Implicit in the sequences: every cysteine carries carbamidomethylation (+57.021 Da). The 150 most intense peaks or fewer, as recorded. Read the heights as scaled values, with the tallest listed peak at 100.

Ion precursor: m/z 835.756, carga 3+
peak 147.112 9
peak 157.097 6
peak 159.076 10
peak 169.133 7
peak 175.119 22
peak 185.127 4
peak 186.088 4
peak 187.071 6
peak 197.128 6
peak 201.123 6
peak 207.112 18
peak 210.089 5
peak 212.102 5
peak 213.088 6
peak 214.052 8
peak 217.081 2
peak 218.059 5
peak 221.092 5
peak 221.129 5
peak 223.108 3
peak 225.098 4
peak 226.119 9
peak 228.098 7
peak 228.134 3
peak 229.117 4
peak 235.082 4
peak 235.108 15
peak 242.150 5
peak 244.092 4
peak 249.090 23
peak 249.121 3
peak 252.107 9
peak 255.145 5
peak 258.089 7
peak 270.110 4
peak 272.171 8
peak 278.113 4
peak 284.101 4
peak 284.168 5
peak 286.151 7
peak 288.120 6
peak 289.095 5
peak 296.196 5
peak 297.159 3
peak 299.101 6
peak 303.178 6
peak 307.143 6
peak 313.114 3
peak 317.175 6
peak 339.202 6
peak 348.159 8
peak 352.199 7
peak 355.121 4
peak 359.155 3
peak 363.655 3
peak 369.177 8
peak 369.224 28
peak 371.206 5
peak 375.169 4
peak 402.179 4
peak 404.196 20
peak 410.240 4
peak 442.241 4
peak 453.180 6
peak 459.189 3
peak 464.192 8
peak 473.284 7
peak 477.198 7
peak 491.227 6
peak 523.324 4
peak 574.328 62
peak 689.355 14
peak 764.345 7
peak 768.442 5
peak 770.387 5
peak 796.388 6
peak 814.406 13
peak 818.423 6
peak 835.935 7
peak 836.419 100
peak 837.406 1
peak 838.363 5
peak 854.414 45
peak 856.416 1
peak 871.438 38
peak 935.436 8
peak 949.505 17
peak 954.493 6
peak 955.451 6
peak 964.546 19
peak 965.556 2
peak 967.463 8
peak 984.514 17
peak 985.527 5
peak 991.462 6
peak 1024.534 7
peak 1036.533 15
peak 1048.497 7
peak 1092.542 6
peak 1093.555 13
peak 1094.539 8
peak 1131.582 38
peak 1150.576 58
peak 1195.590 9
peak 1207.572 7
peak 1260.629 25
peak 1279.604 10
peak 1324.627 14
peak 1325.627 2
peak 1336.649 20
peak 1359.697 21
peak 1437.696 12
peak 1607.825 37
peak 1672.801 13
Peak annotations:
| m/z | ion |
|---|---|
| 147.112 | y_1 +K |
| 284.168 | y_2 +H |
| 371.206 | y_3 +S |
| 442.241 | y_4 +A |
| 768.442 | y_7 +VNI |
| 964.546 | y_9 +PV |
| 252.107 | b_2 +NH |
| 453.180 | b_4 +NS |
| 363.655 | b_6^2+ +LC |
| 235.082 | b_2-NH3 |
| 967.463 | b_18-NH3^2+ |
| 965.556 | y_9 13C |
Proposed peptides:
1) NHNSLCQLTEGTSVPVVNIASHK, 90%
Modifications: only the fixed ones
Formula: C105H173N33O36S
Bond coverage: 9 of 22
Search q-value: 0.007
Observed mass: 2504.246 Da

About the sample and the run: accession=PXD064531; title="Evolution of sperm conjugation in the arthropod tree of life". The sample: organism: Cuerna striata; material: spermatostyles (pooled from several males); extract: SDS-PAGE gel slice, in-gel tryptic digest; fraction: gel slice 2. The sample was digested using trypsin. Acquisition instrument: Orbitrap Fusion Lumos.